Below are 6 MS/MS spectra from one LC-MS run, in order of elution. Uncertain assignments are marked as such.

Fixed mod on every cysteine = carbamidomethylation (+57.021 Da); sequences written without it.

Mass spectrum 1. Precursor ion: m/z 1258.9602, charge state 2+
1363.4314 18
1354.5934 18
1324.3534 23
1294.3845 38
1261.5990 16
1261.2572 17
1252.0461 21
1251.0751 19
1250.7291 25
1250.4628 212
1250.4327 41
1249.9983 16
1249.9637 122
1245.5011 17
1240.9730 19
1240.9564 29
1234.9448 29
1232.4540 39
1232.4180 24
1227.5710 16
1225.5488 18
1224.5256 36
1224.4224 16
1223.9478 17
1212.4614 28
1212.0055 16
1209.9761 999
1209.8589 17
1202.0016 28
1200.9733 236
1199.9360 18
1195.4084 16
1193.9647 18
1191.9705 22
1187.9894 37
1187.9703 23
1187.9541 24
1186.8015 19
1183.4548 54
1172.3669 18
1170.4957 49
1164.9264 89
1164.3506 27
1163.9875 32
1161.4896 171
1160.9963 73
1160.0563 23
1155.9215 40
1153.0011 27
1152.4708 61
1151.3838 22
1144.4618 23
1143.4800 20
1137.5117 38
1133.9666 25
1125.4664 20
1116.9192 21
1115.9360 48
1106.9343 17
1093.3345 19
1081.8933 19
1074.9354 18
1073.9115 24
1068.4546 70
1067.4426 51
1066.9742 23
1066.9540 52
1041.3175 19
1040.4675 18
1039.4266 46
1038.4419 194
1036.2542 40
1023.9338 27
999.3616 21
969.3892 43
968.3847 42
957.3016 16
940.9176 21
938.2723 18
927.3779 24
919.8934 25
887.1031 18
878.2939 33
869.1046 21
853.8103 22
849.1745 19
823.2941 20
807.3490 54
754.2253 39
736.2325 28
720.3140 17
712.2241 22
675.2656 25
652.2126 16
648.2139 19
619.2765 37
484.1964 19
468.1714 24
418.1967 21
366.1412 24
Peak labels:
m/z 418.1967: y4
m/z 619.2765: y6
m/z 720.3140: y7
m/z 807.3490: y8
m/z 1038.4419: y11
m/z 1137.5117: y12
m/z 1224.5256: y13
m/z 968.3847: y19^2
m/z 1164.9264: y22^2
m/z 754.2253: b7
m/z 1036.2542: b9
m/z 1164.3506: b10
m/z 1115.9360: y22-H3PO4^2
m/z 1155.9215: y22-H2O^2
m/z 484.1964: b5-H3PO4
m/z 736.2325: b7-H2O
m/z 938.2723: b9-H3PO4
m/z 1195.4084: b11-H3PO4
m/z 1209.9761: parent-H3PO4^2
m/z 1249.9637: parent-H2O^2
m/z 1250.4628: parent-NH3^2
Candidate sequences: {"STPES(ph)GDS(ph)DKESVGSSSTSNEGGR": "very likely, 85%", "S(ph)TPESGDS(ph)DKESVGSSSTSNEGGR": "long shot, 5%"}
The peaks do not settle the modification site.
Precursor mass error: -6.6 ppm | From protein: OTU domain-containing protein 7B (OTUD7B, Q6GQQ9) | Measured neutral mass: 2515.906 Da

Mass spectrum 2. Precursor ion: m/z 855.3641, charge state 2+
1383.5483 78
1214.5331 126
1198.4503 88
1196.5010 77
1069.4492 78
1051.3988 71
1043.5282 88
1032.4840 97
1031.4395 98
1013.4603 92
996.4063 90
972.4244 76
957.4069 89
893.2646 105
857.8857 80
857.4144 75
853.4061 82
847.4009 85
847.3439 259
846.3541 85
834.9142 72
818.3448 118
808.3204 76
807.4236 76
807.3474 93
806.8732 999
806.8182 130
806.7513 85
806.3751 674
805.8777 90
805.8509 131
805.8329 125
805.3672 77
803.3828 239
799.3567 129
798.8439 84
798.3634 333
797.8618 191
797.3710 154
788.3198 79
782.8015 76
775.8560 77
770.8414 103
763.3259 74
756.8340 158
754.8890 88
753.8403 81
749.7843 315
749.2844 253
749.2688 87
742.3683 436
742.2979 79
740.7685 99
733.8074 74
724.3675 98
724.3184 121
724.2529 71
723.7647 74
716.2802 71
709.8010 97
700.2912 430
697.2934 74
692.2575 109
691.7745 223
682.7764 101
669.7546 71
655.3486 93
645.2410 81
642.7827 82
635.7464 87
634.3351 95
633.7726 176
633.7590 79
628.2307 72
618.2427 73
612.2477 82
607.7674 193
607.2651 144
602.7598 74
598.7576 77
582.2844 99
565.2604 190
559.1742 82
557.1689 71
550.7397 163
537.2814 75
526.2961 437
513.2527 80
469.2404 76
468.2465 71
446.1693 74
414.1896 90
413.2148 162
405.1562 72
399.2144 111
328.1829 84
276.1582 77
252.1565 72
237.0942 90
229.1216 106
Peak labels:
m/z 276.1582: y2
m/z 413.2148: y3
m/z 526.2961: y4
m/z 655.3486: y5
m/z 742.3683: y6
m/z 691.7745: y11^2
m/z 749.2844: y12^2
m/z 805.8329: y13^2
m/z 328.1829: b3
m/z 724.3675: y6-H2O
m/z 853.4061: y7-NH3
m/z 607.2651: y10-H3PO4^2
m/z 642.7827: y11-H3PO4^2
m/z 682.7764: y11-H2O^2
m/z 700.2912: y12-H3PO4^2
m/z 740.7685: y12-NH3^2
m/z 756.8340: y13-H3PO4^2
m/z 582.2844: b6-H3PO4
m/z 957.4069: b9-H3PO4
m/z 806.3751: parent-H3PO4^2
m/z 846.3541: parent-H2O^2
m/z 607.7674: y10-H3PO4^2 iso1
m/z 749.7843: y12^2 iso1
m/z 806.8732: parent-H3PO4^2 iso1
Candidate sequences: {"VLDANS(ph)CQSELHEK": "near certain, 98%"}
Precursor mass error: +0.5 ppm | From protein: Serine/threonine-protein kinase MARK2 (MARK2, Q7KZI7) | Measured neutral mass: 1708.714 Da

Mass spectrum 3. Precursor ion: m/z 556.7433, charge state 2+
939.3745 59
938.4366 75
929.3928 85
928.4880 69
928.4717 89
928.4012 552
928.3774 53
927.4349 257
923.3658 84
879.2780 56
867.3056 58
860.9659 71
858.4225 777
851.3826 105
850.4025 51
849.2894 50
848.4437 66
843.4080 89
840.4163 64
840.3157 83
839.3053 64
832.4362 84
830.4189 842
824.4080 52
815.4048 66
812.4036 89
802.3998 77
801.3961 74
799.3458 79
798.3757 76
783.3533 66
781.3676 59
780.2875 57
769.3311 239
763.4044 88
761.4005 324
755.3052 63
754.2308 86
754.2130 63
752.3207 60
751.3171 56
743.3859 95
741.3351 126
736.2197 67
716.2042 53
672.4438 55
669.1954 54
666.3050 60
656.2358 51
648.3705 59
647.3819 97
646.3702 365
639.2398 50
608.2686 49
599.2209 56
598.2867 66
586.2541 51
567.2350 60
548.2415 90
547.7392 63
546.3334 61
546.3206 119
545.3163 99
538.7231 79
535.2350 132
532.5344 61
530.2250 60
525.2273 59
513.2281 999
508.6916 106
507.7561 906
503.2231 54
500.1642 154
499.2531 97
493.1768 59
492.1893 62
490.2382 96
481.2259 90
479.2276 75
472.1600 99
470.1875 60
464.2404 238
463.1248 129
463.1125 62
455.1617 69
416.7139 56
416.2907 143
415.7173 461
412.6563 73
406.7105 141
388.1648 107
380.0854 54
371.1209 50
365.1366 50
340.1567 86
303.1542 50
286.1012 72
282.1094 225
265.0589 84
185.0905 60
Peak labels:
m/z 416.2907: y4
m/z 545.3163: y5
m/z 646.3702: y6
m/z 761.4005: y7
m/z 928.4012: y8
m/z 513.2281: y9^2
m/z 185.0905: b2
m/z 754.2308: b7
m/z 867.3056: b8
m/z 743.3859: y7-H2O
m/z 830.4189: y8-H3PO4
m/z 415.7173: y8-H3PO4^2
m/z 464.2404: y9-H3PO4^2
m/z 470.1875: b5-H3PO4
m/z 599.2209: b6-H3PO4
m/z 656.2358: b7-H3PO4
m/z 736.2197: b7-H2O
m/z 769.3311: b8-H3PO4
m/z 849.2894: b8-H2O
m/z 507.7561: parent-H3PO4^2
m/z 547.7392: parent-H2O^2
m/z 548.2415: parent-NH3^2
m/z 265.0589: internal-PS(ph)
m/z 380.0854: internal-PS(ph)D
Candidate sequences: {"SPS(ph)DTEGLVK": "near certain, 99%"}
Precursor mass error: -7.0 ppm | From protein: Myelin protein zero-like protein 1 (MPZL1, O95297) | Measured neutral mass: 1111.472 Da

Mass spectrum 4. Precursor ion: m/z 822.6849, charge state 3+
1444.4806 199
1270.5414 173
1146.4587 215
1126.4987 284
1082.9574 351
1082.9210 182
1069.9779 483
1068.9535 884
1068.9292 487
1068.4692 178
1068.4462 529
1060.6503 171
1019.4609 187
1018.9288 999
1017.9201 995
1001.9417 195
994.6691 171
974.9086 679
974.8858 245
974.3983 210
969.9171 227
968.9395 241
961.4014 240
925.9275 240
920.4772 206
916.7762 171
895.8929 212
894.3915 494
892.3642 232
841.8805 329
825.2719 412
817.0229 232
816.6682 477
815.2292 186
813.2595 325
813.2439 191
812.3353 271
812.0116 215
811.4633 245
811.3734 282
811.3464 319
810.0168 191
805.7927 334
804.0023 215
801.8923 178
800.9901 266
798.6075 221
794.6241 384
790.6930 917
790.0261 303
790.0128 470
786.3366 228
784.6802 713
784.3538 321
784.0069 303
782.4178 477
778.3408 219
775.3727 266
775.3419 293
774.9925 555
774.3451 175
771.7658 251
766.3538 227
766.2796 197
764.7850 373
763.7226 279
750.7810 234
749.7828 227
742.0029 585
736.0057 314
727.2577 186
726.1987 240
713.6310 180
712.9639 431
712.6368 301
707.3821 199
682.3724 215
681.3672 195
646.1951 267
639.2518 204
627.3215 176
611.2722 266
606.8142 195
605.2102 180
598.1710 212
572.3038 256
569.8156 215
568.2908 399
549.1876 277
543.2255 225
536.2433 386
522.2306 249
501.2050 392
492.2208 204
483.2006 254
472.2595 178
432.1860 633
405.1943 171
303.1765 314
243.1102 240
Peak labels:
m/z 303.1765: y2
m/z 568.2908: y4
m/z 782.4178: y6
m/z 894.3915: y15^2
m/z 974.3983: y16^2
m/z 1017.9201: y17^2
m/z 1068.4462: y18^2
m/z 712.6368: y18^3
m/z 432.1860: b4
m/z 766.2796: b7
m/z 1146.4587: b20^2
m/z 801.8923: y14-H3PO4^2
m/z 841.8805: y14-H2O^2
m/z 968.9395: y17-H3PO4^2
m/z 1019.4609: y18-H3PO4^2
m/z 501.2050: b5-H2O
m/z 790.0261: parent-H3PO4^3
m/z 816.6682: parent-H2O^3
m/z 1068.9535: y18^2 iso1
Candidate sequences: {"GSWTSCSSGS(ph)HDNIQTIQHQR": "toss-up, 50%", "GSWTSCSS(ph)GSHDNIQTIQHQR": "long shot, 35%", "GSWTSCSSGSHDNIQT(ph)IQHQR": "long shot, 10%"}
The peaks do not settle the modification site.
From protein: Rap guanine nucleotide exchange factor 2 (RAPGEF2, Q9Y4G8) | Measured neutral mass: 2465.033 Da

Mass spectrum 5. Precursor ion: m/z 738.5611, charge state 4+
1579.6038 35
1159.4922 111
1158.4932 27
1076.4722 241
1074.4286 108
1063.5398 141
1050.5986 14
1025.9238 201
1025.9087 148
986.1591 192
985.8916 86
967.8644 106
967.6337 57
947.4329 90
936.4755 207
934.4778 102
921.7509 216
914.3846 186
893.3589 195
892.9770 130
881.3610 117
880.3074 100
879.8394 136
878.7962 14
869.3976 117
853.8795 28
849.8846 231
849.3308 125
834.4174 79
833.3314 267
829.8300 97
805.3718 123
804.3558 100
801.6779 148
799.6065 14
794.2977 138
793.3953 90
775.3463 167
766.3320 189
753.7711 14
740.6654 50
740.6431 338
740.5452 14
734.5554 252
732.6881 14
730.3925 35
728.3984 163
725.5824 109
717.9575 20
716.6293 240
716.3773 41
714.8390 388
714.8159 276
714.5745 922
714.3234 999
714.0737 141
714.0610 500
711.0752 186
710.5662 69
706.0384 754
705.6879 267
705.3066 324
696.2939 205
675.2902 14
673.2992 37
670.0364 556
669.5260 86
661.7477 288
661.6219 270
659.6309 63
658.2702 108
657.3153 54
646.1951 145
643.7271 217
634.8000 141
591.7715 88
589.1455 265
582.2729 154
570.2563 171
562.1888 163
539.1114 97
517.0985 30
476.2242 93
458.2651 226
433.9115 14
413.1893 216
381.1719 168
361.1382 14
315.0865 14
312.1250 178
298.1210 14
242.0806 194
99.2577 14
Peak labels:
m/z 458.2651: y4
m/z 833.3314: y14^2
m/z 1025.9238: y17^2
m/z 1074.4286: y18^2
m/z 716.6293: y18^3
m/z 413.1893: b3
m/z 804.3558: b6
m/z 1158.4932: b9
m/z 793.3953: y7-H3PO4
m/z 634.8000: b10-H2O^2
m/z 714.0737: parent-H3PO4^4
Candidate sequences: {"FQHEVYPPCKPDCDSSLS(ph)EHPVSR": "toss-up, 60%", "FQHEVYPPCKPDCDS(ph)SLSEHPVSR": "long shot, 15%", "FQHEVYPPCKPDCDSS(ph)LSEHPVSR": "long shot, 10%", "another sequence or form": "long shot, 15%"}
The peaks do not settle the modification site.
From protein: Autophagy-related protein 2 homolog B (ATG2B, Q96BY7) | Measured neutral mass: 2950.215 Da

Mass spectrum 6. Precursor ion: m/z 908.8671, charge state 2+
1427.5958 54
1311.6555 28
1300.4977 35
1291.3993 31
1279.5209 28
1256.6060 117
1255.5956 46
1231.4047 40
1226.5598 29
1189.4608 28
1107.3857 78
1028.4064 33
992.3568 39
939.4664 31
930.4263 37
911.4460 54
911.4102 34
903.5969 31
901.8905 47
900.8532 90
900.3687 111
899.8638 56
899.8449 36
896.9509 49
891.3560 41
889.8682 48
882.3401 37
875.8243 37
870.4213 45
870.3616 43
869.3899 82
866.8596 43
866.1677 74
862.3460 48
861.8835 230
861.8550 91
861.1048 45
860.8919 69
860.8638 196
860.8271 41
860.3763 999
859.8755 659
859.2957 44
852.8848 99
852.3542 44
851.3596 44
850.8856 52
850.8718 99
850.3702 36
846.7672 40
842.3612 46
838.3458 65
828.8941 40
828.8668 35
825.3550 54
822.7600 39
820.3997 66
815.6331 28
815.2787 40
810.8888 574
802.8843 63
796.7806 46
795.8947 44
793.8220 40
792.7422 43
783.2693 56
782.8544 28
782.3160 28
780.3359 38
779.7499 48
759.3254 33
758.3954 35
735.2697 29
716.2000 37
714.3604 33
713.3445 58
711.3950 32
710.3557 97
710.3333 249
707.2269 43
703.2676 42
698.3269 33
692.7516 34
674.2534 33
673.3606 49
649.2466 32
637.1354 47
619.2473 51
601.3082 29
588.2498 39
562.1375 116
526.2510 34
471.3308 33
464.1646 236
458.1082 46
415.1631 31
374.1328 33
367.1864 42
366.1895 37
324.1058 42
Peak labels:
m/z 710.3557: y6
m/z 1255.5956: y11
m/z 562.1375: b4
m/z 992.3568: b8
m/z 1107.3857: b9
m/z 464.1646: b4-H3PO4
m/z 859.8755: parent-H3PO4^2
m/z 899.8638: parent-H2O^2
m/z 900.3687: parent-NH3^2
m/z 860.3763: parent-H3PO4^2 iso1
Candidate sequences: {"RAS(ph)S(ph)PGYIDSPTYSR": "toss-up, 60%", "another sequence or form": "toss-up, 40%"}
Measured neutral mass: 1815.720 Da

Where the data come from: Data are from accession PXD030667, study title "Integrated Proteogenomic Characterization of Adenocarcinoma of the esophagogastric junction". The sample material stems from Homo sapiens. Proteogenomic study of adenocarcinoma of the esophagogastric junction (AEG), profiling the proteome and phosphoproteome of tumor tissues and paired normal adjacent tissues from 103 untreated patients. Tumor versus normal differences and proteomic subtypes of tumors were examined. The digesting enzyme was trypsin. MS/MS acquired on autoflex.